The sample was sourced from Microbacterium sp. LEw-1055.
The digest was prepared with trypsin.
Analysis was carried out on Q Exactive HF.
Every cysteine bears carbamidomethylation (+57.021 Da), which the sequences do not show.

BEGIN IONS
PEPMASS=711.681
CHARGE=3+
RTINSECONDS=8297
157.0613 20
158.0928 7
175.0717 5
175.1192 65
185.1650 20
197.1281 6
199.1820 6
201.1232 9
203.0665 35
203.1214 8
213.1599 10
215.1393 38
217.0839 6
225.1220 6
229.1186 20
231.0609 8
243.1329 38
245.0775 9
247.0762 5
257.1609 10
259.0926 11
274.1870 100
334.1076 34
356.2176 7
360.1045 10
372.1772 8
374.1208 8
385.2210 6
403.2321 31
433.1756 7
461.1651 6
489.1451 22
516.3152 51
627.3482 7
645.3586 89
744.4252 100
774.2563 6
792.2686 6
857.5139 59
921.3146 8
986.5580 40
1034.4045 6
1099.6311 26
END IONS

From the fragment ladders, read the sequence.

The 3+ precursor ion, m/z 711.681, has neutral mass 2132.021 Da.

Stepping through the y ions from the C-terminus, beginning from water plus a proton (19.018):
y1 175.1192: +156.1014 = R
y2 274.1870: +99.0678 = V
y3 403.2321: +129.0451 = E
y4 516.3152: +113.0831 = L/I
y5 645.3586: +129.0434 = E
y6 744.4252: +99.0666 = V
y7 857.5139: +113.0887 = L/I
y8 986.5580: +129.0441 = E
y9 1099.6311: +113.0731 = L/I
Subtract the last y ion from the whole peptide (MH+): 1033.40 = a stretch of undetermined residues

The b-ion series, read from the N-terminus, with a start of 1.007 (one proton):
b2 203.0665: +202.0592 = a mass that would fit A + M, or D + S
b3 334.1076: +131.0411 = M
b4 433.1756: +99.0680 = V
b? 792.2686: +359.0930 = a stretch of undetermined residues
b? 921.3146: +129.0460 = E
b? 1034.4045: +113.0899 = L/I

Sequence with mass gaps: <202.0592>MV<359.0930>ELLELVELEVR. Leu and Ile weigh the same, so both are written L.

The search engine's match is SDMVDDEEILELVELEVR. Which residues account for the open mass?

202.0592 = SD (calculated 202.059)
359.0930 = DDE (calculated 359.096)
Peptide mass: 2132.019 Da (calculated).

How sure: secure
Matched peaks:
158.0928,y1-NH3
175.0717,a2
175.1192,y1
185.1650,LV-CO internal
201.1232,VE-CO internal
203.0665,b2
213.1599,LV internal
215.1393,EI-CO internal
217.0839,DE-CO internal
225.1220,EI-H2O internal
229.1186,VE internal
231.0609,DD internal
243.1329,EI internal
245.0775,DE internal
247.0762,DM internal
257.1609,y2-NH3
259.0926,EE internal
274.1870,y2
334.1076,b3
356.2176,EIL internal
360.1045,DDE internal
372.1772,EEI internal
374.1208,DEE internal
385.2210,y3-H2O
403.2321,y3
433.1756,b4
489.1451,DDEE internal
516.3152,y4
627.3482,y5-H2O
645.3586,y5
744.4252,y6
774.2563,b7-H2O
792.2686,b7
857.5139,y7
921.3146,b8
986.5580,y8
1034.4045,b9
1099.6311,y9